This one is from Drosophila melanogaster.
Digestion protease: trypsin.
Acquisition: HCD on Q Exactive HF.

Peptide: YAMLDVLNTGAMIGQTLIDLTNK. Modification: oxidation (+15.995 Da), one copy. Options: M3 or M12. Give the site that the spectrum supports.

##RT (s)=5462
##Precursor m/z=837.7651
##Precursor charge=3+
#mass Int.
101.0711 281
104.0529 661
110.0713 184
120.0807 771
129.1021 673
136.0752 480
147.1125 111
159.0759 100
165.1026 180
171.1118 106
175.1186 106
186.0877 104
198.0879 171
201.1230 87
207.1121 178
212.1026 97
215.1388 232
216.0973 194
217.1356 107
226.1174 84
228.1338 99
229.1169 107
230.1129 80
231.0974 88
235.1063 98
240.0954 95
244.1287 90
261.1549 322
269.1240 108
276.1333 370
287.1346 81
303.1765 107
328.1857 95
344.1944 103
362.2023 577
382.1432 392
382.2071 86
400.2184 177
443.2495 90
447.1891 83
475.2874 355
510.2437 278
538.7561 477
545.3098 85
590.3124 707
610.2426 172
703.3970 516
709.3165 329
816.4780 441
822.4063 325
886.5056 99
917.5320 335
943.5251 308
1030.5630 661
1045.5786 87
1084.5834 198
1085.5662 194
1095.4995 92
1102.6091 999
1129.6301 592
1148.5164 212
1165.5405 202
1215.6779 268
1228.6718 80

The peptide is YAM(ox)LDVLNTGAMIGQTLIDLTNK; the site is M3. Take b3 at 382.1432, b6 at 709.3165 and b7 at 822.4063: this evidence fits M3 and not M12.

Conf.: confident, 99%
Peak identities: 101.0711 is Q immonium, 104.0529 is M immonium, 129.1021 is y1-H2O, 136.0752 is Y immonium, 147.1125 is y1, 159.0759 is int TG, 171.1118 is int IG, 186.0877 is int GQ, 198.0879 is int NT-H2O, 201.1230 is int LD-CO, 207.1121 is a2, 212.1026 is int QT-H2O, 215.1388 is int TL, 216.0973 is int NT, 228.1338 is int LN, 229.1169 is int LD, 230.1129 is int QT, 235.1063 is b2, 244.1287 is y2-NH3, 261.1549 is y2, 269.1240 is int GQT-H2O, 287.1346 is int GQT, 328.1857 is int LDV, 344.1944 is y3-H2O, 362.2023 is y3, 382.1432 is b3, 400.2184 is int IGQT, 443.2495 is int TLID, 447.1891 is int AM(ox)LD, 475.2874 is y4, 590.3124 is y5, 610.2426 is b5, 703.3970 is y6, 709.3165 is b6, 816.4780 is y7, 822.4063 is b7, 917.5320 is y8, 1045.5786 is y9, 1084.5834 is y10-H2O, 1085.5662 is y10-NH3, 1102.6091 is y10, 1148.5164 is b11-NH3, 1165.5405 is b11, 1215.6779 is y11